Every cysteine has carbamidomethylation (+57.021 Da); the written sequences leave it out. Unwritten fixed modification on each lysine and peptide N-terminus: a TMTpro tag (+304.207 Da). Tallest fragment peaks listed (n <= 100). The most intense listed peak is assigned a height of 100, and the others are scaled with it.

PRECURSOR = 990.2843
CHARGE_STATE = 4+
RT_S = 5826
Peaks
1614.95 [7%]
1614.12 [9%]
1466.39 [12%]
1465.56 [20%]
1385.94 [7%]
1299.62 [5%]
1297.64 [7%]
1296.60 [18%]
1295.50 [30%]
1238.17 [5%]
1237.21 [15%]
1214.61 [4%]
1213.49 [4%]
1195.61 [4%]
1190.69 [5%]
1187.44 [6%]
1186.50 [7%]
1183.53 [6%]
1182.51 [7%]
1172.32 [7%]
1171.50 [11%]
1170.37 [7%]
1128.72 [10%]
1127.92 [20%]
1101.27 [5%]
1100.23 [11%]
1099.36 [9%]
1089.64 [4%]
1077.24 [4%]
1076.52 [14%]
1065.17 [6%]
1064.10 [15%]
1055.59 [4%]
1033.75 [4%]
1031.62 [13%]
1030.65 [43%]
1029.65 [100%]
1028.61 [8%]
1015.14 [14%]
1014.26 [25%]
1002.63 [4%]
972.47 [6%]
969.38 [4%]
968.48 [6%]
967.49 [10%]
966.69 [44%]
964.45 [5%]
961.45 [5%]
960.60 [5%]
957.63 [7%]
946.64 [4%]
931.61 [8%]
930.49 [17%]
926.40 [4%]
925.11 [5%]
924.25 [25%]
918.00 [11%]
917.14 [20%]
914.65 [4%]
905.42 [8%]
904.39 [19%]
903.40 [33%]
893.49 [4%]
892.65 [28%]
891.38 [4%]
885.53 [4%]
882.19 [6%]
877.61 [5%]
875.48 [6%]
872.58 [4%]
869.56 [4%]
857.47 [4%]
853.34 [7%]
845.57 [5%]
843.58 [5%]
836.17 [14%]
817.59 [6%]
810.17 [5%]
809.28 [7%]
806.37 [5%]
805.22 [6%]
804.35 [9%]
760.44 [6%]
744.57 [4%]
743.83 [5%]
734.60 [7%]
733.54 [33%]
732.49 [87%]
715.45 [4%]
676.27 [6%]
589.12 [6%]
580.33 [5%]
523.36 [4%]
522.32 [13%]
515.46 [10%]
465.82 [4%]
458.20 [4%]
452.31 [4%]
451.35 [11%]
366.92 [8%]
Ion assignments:
- 451.35: y1 +K
- 522.32: y2 +A
- 732.49: y4 +PI
- 366.92: y4 2+
- 845.57: y5 +I
- 960.60: y6 +D
- 1089.64: y7 +E
- 1014.26: y17 2+
- 1099.36: y19 2+ +AV
- 1127.92: y20 2+ +G
- 1171.50: y21 2+ +S
- 1465.56: y27 2+
- 760.44: b4
- 817.59: b5 +G
- 930.49: b6 +L
- 1029.65: b7 +V
- 515.46: b7 2+
- 917.14: b16 2+
- 966.69: b17 2+ +V
- 1614.12: b30 2+
- 715.45: y4-NH3
- 452.31: y1 13C
- 523.36: y2 13C
- 733.54: y4 13C
- 931.61: b6 13C
- 1030.65: b7 13C
Proposed peptide: IQDVGLVPM[Oxidation]GGVMSGAVPAAAAQEAVEEDIPIAK
Confidence: more likely than not, 65%
Close rivals: IQDVGLVPMGGVM[Oxidation]SGAVPAAAAQEAVEEDIPIAK - less likely, 25%
Positional isomers that this scan does not fully resolve.
Protein: Large ribosomal subunit protein bL12m (MRPL12, P52815) | Species: Homo sapiens

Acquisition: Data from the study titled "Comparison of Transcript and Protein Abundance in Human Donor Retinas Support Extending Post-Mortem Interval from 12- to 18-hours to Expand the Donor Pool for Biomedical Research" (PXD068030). Species sampled: Homo sapiens. Conditions of this sample: material: retina (macular punch inferior to fovea); mixed in multiplex: post-mortem interval 12 h and 18 h, 7 donors; fraction: high pH fraction 26% acetonitrile. Proteins were cut into peptides with trypsin. Acquired on Orbitrap Eclipse with CID. The fragment scans are low resolution (about ±0.5 m/z).